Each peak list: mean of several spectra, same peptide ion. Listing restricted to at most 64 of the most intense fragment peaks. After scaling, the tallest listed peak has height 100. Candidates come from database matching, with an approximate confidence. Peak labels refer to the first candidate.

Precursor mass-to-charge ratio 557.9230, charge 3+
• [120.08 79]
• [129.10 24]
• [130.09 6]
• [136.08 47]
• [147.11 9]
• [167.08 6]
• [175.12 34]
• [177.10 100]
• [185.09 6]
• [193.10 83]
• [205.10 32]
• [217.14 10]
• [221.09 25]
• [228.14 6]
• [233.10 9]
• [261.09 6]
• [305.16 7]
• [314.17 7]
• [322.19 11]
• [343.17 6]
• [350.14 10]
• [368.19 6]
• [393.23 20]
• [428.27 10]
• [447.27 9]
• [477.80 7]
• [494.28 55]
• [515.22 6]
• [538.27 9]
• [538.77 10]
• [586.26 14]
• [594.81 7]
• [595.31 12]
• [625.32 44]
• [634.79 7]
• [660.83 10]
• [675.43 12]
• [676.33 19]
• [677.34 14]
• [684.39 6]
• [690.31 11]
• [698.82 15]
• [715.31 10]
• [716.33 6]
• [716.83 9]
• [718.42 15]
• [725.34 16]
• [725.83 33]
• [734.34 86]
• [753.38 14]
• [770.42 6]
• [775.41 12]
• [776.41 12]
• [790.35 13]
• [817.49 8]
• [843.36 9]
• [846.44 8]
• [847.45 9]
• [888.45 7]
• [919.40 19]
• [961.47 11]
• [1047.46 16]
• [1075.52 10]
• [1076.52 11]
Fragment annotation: y1 at 175.12 | y2 at 322.19 | y3 at 393.23 | y4 at 494.28 | y5 at 625.32 | y6 at 753.38 | y10²⁺ at 634.79 | y11²⁺ at 698.82 | y12²⁺ at 734.34 | b2 at 205.10 | b7 at 790.35 | b8 at 919.40 | b9 at 1047.46 | y2-NH3 at 305.16 | y6-H2O²⁺ at 368.19 | y11-NH3²⁺ at 690.31 | y12-H2O²⁺ at 725.34 | y12-NH3²⁺ at 725.83 | b9-H2O²⁺ at 515.22 | a2 at 177.10 | int. MT at 233.10 | imm(F) at 120.08
Proposed peptide: GFAQRDDEQMTAFR
Reliability: 99%
Modifications: none; Monoisotopic mass: 1670.7471 Da; Explained intensity: 54%; Residues the ladder does not order: G1-F2, R5-D7

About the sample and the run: In terms of species, the sample is from Escherichia coli. Method used for fragmentation: HCD.